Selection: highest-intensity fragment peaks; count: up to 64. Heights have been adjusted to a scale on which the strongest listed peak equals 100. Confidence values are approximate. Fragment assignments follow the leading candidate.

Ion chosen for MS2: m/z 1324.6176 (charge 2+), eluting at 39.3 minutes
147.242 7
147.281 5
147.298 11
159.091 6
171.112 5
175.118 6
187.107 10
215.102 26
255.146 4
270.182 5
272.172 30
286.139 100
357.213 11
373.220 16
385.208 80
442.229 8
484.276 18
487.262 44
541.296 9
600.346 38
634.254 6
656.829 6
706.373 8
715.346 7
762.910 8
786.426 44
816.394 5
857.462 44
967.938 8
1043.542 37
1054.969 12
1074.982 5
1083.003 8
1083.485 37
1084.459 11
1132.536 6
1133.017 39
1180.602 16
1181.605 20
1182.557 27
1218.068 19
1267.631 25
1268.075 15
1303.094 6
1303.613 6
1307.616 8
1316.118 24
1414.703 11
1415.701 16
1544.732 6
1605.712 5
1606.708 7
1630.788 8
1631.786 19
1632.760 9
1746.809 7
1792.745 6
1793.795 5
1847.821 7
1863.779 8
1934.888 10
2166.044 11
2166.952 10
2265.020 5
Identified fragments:
immonium W 159.091
int(VA) 171.112
y1 175.118
a2 187.107
b2 215.102
y2-NH3 255.146
int(VAV) 270.182
y2 272.172
b3 286.139
a4 357.213
y3 373.220
b4 385.208
b5 484.276
y4 487.262
b6 541.296
y5 600.346
b7 715.346
y6 786.426
y7 857.462
y8 1043.542
y9 1180.602
y9 isotope 1181.605
y10 1267.631
y11 1414.703
y11 isotope 1415.701
y13 1630.788
Likeliest peptide: DVAVVGC(pam)STDSEFSHWAWINTPR, probability 90%
Modifications: propionamide on C7
Formula: C117H170N32O37S
Monoisotopic mass: 2647.2125 Da
Intensity explained: 61%
Protein match: Alkyl hydroperoxide reductase/ Thiol specific antioxidant/ Mal allergen (Amuc_1321, B2UKM2)
Protein positions: 67-89
Protein's organism: Akkermansia muciniphila
Neutral mass: 2647.221 Da

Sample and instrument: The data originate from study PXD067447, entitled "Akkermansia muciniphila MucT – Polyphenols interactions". Source organism: Akkermansia muciniphila ATCC BAA-835. The proteins had been digested by trypsin. Note that the data were acquired on Orbitrap Exploris 480 with HCD fragmentation.